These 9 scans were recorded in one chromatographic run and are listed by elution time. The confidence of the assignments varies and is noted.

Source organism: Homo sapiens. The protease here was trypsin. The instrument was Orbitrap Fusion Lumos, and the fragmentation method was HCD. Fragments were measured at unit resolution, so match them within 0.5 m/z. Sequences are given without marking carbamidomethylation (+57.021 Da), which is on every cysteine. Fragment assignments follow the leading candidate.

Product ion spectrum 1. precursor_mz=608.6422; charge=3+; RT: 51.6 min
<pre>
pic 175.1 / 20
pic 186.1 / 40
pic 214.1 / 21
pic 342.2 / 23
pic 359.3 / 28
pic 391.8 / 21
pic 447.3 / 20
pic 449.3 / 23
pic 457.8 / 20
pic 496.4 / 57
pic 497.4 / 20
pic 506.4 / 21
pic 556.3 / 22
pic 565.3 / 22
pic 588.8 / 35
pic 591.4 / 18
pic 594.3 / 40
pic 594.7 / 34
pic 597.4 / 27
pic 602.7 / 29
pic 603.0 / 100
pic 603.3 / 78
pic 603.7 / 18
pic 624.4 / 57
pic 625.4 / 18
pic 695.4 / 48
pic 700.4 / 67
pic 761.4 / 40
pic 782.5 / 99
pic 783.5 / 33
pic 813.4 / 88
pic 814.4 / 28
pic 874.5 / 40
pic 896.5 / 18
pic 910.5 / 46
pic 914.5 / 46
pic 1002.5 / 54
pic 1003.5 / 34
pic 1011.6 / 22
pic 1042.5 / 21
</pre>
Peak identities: 175.1 [y1], 359.3 [y3], 496.4 [y4], 624.4 [y5], 695.4 [y6], 782.5 [y7], 391.8 [y7^2], 910.5 [y8], 1011.6 [y9], 506.4 [y9^2], 700.4 [b5], 813.4 [b6], 914.5 [b7], 457.8 [b7^2], 1042.5 [b8], 565.3 [b9^2], 342.2 [y3-NH3], 896.5 [b7-H2O], 556.3 [b9-H2O^2], 603.0 [precursor-H2O^3], 497.4 [y4 13C], 625.4 [y5 13C], 783.5 [y7 13C], 814.4 [b6 13C]
Proposed peptides:
1. [Carbamyl]-QQREDITQSAQHALR [85%]
Monoisotopic mass: 1822.9034 Da | Precursor mass error: +0.7 ppm | Intensity explained: 63% | Backbone bonds with an ion: 9 of 14 | Stretches of unproven order: Q1-D5, A13-L14

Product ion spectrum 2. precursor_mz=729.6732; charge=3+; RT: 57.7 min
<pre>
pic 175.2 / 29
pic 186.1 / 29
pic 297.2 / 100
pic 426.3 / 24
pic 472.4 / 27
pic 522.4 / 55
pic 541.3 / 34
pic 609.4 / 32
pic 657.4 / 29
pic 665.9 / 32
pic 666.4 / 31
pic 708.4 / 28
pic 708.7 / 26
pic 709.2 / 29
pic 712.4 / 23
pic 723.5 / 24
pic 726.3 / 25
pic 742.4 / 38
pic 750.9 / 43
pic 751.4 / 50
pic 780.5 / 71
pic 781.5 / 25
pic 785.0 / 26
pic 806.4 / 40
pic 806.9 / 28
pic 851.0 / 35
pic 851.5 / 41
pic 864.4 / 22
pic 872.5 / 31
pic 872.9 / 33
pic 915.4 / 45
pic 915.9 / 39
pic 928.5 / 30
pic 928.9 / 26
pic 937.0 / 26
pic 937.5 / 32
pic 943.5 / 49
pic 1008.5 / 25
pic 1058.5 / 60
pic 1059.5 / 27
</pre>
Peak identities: 175.2 [y1], 522.4 [y4], 609.4 [y5], 723.5 [y6], 780.5 [y7], 943.5 [y8], 472.4 [y8^2], 1058.5 [y9], 665.9 [y11^2], 750.9 [y13^2], 872.5 [y15^2], 937.0 [y16^2], 297.2 [b3-H2O], 726.3 [b7-H2O], 781.5 [y7 13C], 1059.5 [y9 13C]
Proposed peptides:
1. EGQEDQGLTK[Carbamyl]DYGNSPLHR [85%]
Monoisotopic mass: 2185.9988 Da | Precursor mass error: -0.5 ppm | Intensity explained: 46% | Backbone bonds with an ion: 11 of 18 | Stretches of unproven order: E1-Q3, D5-Q6, G7-L8, T9-K10, P16-H18

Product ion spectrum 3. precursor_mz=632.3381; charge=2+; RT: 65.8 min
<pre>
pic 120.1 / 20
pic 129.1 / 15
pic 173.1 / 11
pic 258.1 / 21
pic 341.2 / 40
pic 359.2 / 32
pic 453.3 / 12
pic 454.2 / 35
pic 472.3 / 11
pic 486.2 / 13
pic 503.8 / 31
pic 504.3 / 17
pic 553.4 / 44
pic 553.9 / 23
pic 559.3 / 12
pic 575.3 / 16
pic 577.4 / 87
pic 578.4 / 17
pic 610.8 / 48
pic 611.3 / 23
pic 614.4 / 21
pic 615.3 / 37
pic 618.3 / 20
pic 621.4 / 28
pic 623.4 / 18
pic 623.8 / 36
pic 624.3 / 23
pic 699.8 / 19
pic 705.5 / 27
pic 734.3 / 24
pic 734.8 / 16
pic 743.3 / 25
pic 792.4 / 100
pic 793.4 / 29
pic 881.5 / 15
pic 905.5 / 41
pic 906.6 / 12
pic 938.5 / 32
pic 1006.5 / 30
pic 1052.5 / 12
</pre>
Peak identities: 577.4 [y5], 705.5 [y6], 792.4 [y7], 905.5 [y8], 453.3 [y8^2], 1006.5 [y9], 503.8 [y9^2], 553.4 [y10^2], 258.1 [b2], 359.2 [b3], 472.3 [b4], 341.2 [b3-H2O], 454.2 [b4-H2O], 559.3 [b5 or y5-H2O], 623.8 [precursor-H2O^2], 624.3 [precursor-NH3^2], 120.1 [immonium F], 578.4 [y5 13C], 793.4 [y7 13C], 906.6 [y8 13C]
Proposed peptides:
1. [Carbamyl]-DVTLSKPSFAR [75%]

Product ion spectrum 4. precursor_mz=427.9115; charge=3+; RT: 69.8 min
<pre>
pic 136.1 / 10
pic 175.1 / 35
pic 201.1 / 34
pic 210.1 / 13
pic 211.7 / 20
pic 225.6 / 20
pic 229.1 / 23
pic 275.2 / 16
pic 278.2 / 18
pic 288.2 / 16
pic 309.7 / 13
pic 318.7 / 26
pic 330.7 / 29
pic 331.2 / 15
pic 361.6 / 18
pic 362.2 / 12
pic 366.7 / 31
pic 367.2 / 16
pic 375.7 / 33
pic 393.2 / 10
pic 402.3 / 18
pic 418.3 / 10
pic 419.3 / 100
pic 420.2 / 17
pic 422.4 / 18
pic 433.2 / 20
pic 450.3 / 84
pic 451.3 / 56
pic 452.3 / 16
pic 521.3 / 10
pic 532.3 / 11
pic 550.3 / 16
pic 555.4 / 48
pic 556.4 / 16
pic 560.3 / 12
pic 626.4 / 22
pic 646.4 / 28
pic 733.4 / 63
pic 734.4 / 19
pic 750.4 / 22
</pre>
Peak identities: 175.1 [y1], 419.3 [y3], 210.1 [y3^2], 532.3 [y4], 646.4 [y5], 733.4 [y6], 450.3 [b3], 225.6 [b3^2], 275.2 [b4^2], 318.7 [b5^2], 750.4 [b6], 375.7 [b6^2], 402.3 [y3-NH3], 433.2 [b3-NH3], 309.7 [b5-H2O^2], 521.3 [a4], 366.7 [b6-H2O^2 or y6^2], 420.2 [y3 13C], 734.4 [y6 13C]
Proposed peptides:
1. [Carbamyl]-RLHVSNIPFR [85%]
Monoisotopic mass: 1280.7102 Da | Precursor mass error: +1.9 ppm | Intensity explained: 57% | Backbone bonds with an ion: 6 of 9 | Stretches of unproven order: R1-H3, P8-F9

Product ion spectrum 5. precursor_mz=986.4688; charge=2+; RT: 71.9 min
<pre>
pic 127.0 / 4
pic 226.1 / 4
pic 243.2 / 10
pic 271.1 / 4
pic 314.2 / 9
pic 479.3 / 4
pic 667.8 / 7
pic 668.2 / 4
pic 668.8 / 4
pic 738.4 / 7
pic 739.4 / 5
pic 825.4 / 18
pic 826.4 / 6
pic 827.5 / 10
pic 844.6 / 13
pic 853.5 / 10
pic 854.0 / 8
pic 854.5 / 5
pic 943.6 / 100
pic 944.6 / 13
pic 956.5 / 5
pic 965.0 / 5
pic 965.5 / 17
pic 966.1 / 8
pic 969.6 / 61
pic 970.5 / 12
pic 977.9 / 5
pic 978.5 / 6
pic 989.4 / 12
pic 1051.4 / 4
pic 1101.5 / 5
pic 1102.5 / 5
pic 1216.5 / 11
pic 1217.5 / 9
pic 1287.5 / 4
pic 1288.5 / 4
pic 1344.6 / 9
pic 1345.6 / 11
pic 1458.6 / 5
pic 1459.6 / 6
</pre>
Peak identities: 825.4 [y7], 1101.5 [y9], 1216.5 [y10], 1287.5 [y11], 1344.6 [y12], 1458.6 [y13], 243.2 [b2], 314.2 [b3], 226.1 [b2-NH3], 668.2 [b7-NH3], 853.5 [b9-H2O], 956.5 [a10], 826.4 [y7 13C], 1217.5 [y10 13C]
Proposed peptides:
1. [Carbamyl]-AKASLNGADIYSGCCTLK [65%]
2. AK[Carbamyl]ASLNGADIYSGCCTLK [25%]

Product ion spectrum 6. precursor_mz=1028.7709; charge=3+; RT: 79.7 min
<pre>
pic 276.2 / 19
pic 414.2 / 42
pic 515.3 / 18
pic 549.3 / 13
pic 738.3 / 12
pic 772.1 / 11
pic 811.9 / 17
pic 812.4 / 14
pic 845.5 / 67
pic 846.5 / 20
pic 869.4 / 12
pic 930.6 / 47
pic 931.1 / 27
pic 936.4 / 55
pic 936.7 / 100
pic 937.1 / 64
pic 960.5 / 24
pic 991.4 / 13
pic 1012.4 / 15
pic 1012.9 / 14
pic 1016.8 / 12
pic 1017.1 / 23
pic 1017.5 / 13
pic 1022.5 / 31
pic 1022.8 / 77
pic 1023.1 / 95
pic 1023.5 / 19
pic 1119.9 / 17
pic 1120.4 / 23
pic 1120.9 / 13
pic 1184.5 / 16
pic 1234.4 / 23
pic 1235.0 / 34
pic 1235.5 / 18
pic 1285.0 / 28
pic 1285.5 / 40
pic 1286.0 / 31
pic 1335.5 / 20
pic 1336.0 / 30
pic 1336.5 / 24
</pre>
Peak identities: 276.2 [y2], 845.5 [y7], 960.5 [y8], 549.3 [y9^2], 1184.5 [y10], 869.4 [y14^2], 1012.4 [y17^2], 1235.0 [y21^2], 1285.5 [y22^2], 1336.0 [y23^2], 936.4 [y24^3], 414.2 [b3], 515.3 [b4], 1120.4 [b19^2], 1022.8 [precursor-H2O^3], 846.5 [y7 13C]
Proposed peptides:
1. LYHTTGNCINGDDCMFSHDPLTEETR via the M+1 peak [85%]
Monoisotopic mass: 3082.2855 Da | Intensity explained: 42% | Backbone bonds with an ion: 11 of 25 | Stretches of unproven order: L1-Y2, G6-I9, N10-D12, D13-F16, P20-E24, T25-R26

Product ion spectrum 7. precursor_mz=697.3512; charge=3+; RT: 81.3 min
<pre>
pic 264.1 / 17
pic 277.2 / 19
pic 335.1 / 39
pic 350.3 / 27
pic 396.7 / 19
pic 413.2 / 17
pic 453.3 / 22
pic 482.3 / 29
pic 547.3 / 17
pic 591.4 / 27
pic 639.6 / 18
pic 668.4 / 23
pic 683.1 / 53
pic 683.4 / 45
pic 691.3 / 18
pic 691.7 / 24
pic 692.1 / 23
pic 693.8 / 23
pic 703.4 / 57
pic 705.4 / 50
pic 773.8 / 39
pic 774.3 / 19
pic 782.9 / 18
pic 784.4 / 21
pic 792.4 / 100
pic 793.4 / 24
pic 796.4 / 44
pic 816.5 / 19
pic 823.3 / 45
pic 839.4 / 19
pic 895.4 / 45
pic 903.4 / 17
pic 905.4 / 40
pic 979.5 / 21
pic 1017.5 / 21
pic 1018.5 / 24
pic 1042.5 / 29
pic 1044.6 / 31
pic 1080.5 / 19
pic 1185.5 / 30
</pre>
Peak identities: 547.3 [y4], 705.4 [y6], 792.4 [y7], 396.7 [y7^2], 905.4 [y8], 453.3 [y8^2], 782.9 [y14^2], 839.4 [y15^2], 903.4 [y16^2], 413.2 [b3], 1185.5 [b10], 693.8 [b12^2], 1017.5 [y9-NH3], 639.6 [b17^3 or y17-H2O^3], 691.7 [precursor-H2O^3], 793.4 [y7 13C]
Proposed peptides:
1. [Carbamyl]-LQQLKDETGELSSADEKR [40%]

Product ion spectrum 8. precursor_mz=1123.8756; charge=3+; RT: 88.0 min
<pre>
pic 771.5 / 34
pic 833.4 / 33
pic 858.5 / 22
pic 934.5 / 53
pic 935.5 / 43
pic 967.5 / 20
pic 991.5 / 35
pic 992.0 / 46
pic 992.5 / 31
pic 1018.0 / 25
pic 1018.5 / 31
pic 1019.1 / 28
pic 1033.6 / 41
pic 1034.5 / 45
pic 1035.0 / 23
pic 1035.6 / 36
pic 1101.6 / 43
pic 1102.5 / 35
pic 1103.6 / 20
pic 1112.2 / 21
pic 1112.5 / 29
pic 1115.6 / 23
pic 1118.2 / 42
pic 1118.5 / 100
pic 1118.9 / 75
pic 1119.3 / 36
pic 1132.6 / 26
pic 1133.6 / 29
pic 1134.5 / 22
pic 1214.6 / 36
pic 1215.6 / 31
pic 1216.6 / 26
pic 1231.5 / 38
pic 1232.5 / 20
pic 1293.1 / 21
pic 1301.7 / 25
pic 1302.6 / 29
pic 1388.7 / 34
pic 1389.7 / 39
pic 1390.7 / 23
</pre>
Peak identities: 833.4 [y8], 934.5 [y9], 1033.6 [y10], 1132.6 [y11], 1034.5 [y20^2], 771.5 [b7], 858.5 [b8], 1101.6 [b11], 1214.6 [b12], 1301.7 [b13], 1388.7 [b14], 1118.9 [b22^2], 1389.7 [b28^2], 1115.6 [y11-NH3], 1102.5 [b11 13C], 1215.6 [b12 13C]
Proposed peptides:
1. RGSDELLSGSVLSSPNSNMSSMVVTANGNDSKK via the M+1 peak [85%]
Monoisotopic mass: 3367.5984 Da | Intensity explained: 44% | Backbone bonds with an ion: 11 of 32 | Stretches of unproven order: R1-L7, G9-V11, P15-M22, A26-G28, N29-K33

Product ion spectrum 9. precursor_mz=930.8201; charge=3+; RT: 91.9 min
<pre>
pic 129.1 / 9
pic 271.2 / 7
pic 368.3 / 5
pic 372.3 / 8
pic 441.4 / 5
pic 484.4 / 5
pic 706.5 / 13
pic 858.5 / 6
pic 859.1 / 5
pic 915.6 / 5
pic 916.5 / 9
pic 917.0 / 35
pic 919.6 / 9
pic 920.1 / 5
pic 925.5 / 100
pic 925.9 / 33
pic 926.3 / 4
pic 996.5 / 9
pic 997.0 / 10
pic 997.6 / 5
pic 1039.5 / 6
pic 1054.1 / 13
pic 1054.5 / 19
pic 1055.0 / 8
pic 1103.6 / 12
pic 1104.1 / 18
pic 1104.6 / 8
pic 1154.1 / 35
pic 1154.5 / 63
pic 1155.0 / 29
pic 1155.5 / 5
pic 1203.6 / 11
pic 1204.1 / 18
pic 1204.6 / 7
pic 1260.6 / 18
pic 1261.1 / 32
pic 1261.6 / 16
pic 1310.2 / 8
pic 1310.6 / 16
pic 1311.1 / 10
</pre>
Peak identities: 706.5 [y6], 858.5 [y16^2], 996.5 [y18^2], 1054.1 [y19^2], 1103.6 [y20^2], 1154.5 [y21^2], 1204.1 [y22^2], 1261.1 [y23^2], 1310.2 [y24^2], 271.2 [b2], 484.4 [b4], 368.3 [b3-NH3]
Proposed peptides:
1. K[Carbamyl]VNVTVDYIRPASPATETVPAFSER [30%]
2. [Carbamyl]-KVNVTVDYIRPASPATETVPAFSER [10%]